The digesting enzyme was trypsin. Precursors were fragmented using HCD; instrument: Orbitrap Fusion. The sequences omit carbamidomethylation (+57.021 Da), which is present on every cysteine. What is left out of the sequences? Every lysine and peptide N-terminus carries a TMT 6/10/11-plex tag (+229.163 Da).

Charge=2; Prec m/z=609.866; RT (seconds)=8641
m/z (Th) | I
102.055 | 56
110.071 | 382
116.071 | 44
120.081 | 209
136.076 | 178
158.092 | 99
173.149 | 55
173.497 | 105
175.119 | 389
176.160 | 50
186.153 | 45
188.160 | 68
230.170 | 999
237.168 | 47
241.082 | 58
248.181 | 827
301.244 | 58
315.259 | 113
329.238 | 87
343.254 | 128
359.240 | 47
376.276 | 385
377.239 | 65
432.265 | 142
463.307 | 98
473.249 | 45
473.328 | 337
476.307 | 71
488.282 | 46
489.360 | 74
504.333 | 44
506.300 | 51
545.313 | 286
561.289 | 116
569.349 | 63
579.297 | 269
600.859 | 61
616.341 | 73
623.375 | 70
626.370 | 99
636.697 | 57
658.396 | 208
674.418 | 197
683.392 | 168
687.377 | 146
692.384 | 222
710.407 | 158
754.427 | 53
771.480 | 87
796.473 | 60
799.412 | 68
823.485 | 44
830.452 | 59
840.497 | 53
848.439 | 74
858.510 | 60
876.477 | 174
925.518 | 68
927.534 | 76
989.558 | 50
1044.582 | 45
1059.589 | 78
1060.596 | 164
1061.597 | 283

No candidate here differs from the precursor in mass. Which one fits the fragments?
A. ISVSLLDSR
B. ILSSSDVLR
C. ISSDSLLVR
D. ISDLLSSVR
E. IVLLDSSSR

Candidate D: ISDLLSSVR.

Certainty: 99%
Matched peaks: {"158.092": "y1-NH3", "175.119": "y1", "230.170": "intact tag", "315.259": "a1", "343.254": "b1", "545.313": "b3", "600.859": "precursor-H2O(2+)", "658.396": "b4", "674.418": "y6", "771.480": "b5", "840.497": "b6-H2O", "858.510": "b6", "876.477": "y8", "927.534": "b7-H2O"}